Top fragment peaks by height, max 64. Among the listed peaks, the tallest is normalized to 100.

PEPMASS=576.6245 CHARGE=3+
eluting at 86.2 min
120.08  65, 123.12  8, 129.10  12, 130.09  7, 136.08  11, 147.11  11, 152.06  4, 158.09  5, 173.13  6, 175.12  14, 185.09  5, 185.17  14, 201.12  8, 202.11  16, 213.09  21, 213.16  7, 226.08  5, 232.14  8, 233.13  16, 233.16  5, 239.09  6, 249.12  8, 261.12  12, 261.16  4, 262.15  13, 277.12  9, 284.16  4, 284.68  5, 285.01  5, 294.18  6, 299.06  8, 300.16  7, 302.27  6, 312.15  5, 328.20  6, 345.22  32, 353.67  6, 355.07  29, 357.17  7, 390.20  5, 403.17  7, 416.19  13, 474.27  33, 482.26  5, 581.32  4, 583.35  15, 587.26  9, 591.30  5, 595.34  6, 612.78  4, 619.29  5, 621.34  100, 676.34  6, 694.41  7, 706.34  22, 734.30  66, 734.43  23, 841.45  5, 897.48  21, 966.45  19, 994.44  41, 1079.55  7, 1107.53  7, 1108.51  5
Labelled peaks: imm F at 120.08, imm Y at 136.08, y1-NH3 at 158.09, y1 at 175.12, internal-PS at 185.09, y2 at 232.14, internal-PY-CO at 233.13, internal-IF-CO at 233.16, internal-FE-CO at 249.12, internal-PY at 261.12, internal-IF at 261.16, internal-FE at 277.12, internal-ELG at 300.16, y3-NH3 at 328.20, y3 at 345.22, internal-IFE at 390.20, b3 at 403.17, b7^2 at 416.19, y4 at 474.27, b5 at 587.26, b10-NH3^2 at 619.29, y5 at 621.34, y7 at 897.48, a8 at 966.45, b8 at 994.44, b9 at 1107.53
Interpretation: DMRPSFPYIFELGR, 99%
Modifications: none | Molecular formula: C80H118N20O21S | Calculated monoisotopic mass: 1726.8501 Da | Mass error: +0.9 ppm | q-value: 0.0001 | Measured neutral mass: 1726.852 Da

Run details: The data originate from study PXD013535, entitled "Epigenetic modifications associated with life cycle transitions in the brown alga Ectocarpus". The sample under study is from Ectocarpus siliculosus. Conditions of this sample: strain: Ec32; material: histones from isolated nuclei; extract: acid-extracted histones, SDS-PAGE gel band, protease digest. Digestion enzyme: trypsin. The spectra come from Q Exactive HF-X, and fragmentation was by HCD.